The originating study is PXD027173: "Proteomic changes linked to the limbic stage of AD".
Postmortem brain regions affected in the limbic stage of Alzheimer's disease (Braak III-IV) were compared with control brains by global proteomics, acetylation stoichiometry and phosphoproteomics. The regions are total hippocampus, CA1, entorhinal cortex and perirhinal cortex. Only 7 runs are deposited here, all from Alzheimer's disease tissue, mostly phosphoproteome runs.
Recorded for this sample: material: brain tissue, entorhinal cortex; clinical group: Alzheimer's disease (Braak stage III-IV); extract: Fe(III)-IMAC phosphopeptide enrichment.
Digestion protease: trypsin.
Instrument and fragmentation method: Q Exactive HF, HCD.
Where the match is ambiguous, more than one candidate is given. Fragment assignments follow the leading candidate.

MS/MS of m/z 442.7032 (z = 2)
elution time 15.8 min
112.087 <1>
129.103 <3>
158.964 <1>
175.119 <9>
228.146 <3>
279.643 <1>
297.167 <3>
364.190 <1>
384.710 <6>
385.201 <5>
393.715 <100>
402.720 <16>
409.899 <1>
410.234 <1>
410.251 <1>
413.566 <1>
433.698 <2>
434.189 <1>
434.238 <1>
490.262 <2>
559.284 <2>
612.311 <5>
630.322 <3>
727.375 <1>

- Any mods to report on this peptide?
  Yes. Modification entry: phosphorylation on S3.

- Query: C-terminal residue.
  R, that is, arginine.

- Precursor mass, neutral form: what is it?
  That works out to 883.392 Da: (m/z − 1.00728) × 2.

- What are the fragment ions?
  112.087: imm. R-NH3, 175.119: y_1, 228.146: b_2, 297.167: b_3-H3PO4, 393.715: prec-H3PO4(2+), 410.251: b_4-H3PO4, 433.698: prec-H2O(2+), 434.189: prec-NH3(2+), 490.262: y_4, 559.284: y_5-H3PO4, 612.311: b_6-H3PO4, 630.322: y_6-H3PO4

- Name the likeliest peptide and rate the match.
  RAS(+79.97)LSDR
Posterior probability: 98%
Other contenders: none found

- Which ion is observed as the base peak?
  The peak at m/z 393.715 is assigned to prec-H3PO4(2+), which represents the whole peptide after loss of phosphoric acid.

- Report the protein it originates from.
  Protein phosphatase 1 regulatory inhibitor subunit 16B (PPP1R16B, Q96T49), residues 348 to 354.

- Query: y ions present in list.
  y1 and y4.

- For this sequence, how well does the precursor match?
  Expected m/z 442.7029; deviation +0.6 ppm.